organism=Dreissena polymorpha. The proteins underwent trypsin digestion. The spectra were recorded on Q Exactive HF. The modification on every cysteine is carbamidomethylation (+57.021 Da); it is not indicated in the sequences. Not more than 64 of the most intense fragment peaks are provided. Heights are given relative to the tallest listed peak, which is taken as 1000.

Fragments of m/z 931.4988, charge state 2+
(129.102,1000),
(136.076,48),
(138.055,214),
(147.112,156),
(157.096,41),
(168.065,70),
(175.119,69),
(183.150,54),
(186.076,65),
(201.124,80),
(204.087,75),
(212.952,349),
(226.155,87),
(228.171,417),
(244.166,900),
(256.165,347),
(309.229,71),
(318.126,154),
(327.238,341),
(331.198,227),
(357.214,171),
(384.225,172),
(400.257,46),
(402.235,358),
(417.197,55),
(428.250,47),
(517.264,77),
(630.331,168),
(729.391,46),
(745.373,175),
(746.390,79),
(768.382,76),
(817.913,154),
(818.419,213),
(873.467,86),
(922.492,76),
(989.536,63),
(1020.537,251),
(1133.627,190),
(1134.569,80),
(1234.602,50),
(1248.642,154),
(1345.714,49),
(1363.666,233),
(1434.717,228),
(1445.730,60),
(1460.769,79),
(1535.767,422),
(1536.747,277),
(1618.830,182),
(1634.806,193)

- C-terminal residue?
  The residue is lysine (K).

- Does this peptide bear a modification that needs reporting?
  None to report.

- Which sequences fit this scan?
  VKVTADDLFKDIDASPK
Certainty: 99%

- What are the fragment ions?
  [(129.102, "y1-18"), (147.112, "y1"), (201.124, "internal-VT"), (226.155, "y2-18"), (228.171, "b2"), (244.166, "y2"), (309.229, "b3-18"), (327.238, "b3"), (331.198, "y3"), (357.214, "internal-KDI"), (384.225, "y4-18"), (400.257, "internal-KVTA"), (402.235, "y4"), (517.264, "y5"), (729.391, "b7"), (745.373, "y7"), (768.382, "y14^2"), (817.913, "y15^2"), (818.419, "y15^2 M+1"), (873.467, "y8"), (922.492, "prec-18^2"), (989.536, "b9"), (1020.537, "y9"), (1133.627, "y10"), (1248.642, "y11"), (1345.714, "b12"), (1363.666, "y12"), (1434.717, "y13"), (1460.769, "b13"), (1535.767, "y14"), (1618.830, "b15"), (1634.806, "y15")]

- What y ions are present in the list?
  y1, y2, y3, y4, y5, y7, y8, y9, y10, y11, y12, y13, y14 and y15.

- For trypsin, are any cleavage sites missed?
  Cleavage did not occur after K2 and K10; the total is 2.